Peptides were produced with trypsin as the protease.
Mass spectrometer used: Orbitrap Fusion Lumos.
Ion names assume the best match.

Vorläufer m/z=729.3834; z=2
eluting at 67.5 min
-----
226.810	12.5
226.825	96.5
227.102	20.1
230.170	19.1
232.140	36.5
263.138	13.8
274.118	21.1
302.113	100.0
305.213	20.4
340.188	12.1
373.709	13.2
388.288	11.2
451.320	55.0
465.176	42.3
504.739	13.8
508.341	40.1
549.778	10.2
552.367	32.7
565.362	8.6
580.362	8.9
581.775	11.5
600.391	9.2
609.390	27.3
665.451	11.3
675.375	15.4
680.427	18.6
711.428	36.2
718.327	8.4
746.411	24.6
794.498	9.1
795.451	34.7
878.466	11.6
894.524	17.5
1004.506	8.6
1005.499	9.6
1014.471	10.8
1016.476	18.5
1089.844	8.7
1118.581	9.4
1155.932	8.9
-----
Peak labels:
ion	m/z
a2	274.12
b2	302.11
intact tag	305.21
y1	451.32
b3	465.18
y2	508.34
y3	609.39
y4	680.43
y5	795.45
y6	894.52
Top hit: DWYVVDATGK[+304.2071], 99%
Modified residues: a TMTpro tag on K10
Chemical formula: C61[13C]7H101N13[15N]2O20
Calculated monoisotopic mass: 1456.7523 Da
Error: -0.0 ppm
Cleavages seen: 8 of 9
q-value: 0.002
Observed mass: 1456.752 Da
Residues the ladder does not order: D1-W2